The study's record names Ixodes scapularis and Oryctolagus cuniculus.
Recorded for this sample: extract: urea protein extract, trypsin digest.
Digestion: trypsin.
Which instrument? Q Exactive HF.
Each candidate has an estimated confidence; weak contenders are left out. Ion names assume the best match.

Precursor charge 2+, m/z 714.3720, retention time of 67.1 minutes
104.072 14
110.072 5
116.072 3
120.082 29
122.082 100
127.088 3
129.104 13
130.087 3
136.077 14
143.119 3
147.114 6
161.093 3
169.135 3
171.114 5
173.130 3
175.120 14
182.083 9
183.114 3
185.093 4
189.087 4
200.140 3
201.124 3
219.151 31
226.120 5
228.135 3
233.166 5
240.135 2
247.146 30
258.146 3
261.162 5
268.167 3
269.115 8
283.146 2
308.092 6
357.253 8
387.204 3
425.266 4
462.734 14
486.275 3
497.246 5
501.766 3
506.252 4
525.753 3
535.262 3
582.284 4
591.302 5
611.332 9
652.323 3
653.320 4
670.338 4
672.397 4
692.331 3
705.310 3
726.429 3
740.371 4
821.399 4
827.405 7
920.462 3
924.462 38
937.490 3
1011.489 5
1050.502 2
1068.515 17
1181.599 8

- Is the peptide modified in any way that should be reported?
  No modification to report.

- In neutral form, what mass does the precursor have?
  Applying (m/z − 1.00728) × 2 yields 1426.729 Da.

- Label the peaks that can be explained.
  175.120	y1+ +R
425.266	y3+ +LH
611.332	y5+ +GE
740.371	y6+ +E
827.405	y7+ +S
924.462	y8+ +P
462.734	y8++
1011.489	y9+ +S
506.252	y9++
1068.515	y10+ +G
1181.599	y11+ +L
591.302	y11++
247.146	b2+ +VF
497.246	y9-H2O++
1050.502	y10-H2O+
525.753	y10-H2O++
486.275	b5-H2O+
219.151	a2+
143.119	int. LG-CO
171.114	int. LG
185.093	int. SP
233.166	int. FL-CO
240.135	int. LGS-H2O
258.146	int. LGS
261.162	int. FL
110.072	imm(H)
120.082	imm(F)

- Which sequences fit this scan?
  VFLGSPSEGELHR 99%

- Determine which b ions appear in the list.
  b2.

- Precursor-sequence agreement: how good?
  Calculated m/z 714.3675 implies an error of +6.3 ppm.

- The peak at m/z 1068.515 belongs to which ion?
  The ion at m/z 1068.515 is y10+, corresponding to the last 10 residues (GSPSEGELHR), charge 1+.

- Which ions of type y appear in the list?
  y1, y3, y5, y6, y7, y8, y9, y10 and y11.